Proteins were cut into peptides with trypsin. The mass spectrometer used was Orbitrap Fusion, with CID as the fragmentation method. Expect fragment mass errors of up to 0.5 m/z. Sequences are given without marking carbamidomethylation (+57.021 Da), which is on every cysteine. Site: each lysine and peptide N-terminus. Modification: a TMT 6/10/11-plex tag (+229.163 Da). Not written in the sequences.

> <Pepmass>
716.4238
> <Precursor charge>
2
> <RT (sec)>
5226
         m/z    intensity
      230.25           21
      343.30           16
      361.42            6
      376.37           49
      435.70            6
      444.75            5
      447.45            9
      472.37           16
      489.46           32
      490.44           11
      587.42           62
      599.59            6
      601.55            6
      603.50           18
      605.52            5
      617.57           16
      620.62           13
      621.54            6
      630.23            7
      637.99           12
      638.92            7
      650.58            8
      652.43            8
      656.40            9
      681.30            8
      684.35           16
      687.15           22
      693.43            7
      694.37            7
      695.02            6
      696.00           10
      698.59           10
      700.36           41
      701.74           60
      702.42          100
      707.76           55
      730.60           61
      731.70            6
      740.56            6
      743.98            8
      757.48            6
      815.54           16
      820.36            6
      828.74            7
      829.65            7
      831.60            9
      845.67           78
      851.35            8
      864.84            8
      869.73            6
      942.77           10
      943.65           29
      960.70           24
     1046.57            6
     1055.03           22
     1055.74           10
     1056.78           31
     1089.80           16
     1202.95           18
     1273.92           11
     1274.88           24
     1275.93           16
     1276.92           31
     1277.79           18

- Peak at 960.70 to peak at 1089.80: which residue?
  The distance between the peaks is 129.10, which fits the residue mass of glutamate (E), 129.04.

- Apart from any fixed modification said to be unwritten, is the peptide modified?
  None to report.

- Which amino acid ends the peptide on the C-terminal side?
  Lysine, i.e. K.

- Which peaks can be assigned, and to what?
  y1 376.37
y2 489.46
y3 617.57
y4 730.60
y5 845.67
y6 960.70
y7 1089.80
b1 343.30
b2 472.37
b3 587.42
b4 702.42
b5 815.54
b7 1056.78
y3-H2O 599.59
y5-NH3 828.74
b4-H2O 684.35
b6 or y6-NH3 943.65
parent-H2O^2 707.76
y2 iso1 490.44
y4 iso1 731.70

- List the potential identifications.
  1) LEDDLQIK, 0.99

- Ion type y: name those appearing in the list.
  y1, y2, y3, y4, y5, y6 and y7.

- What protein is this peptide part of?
  Serine/threonine-protein kinase TNNI3K (Tnni3k, Q5GIG6), residues 31 to 38.

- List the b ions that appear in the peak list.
  b1, b2, b3, b4, b5 and b7.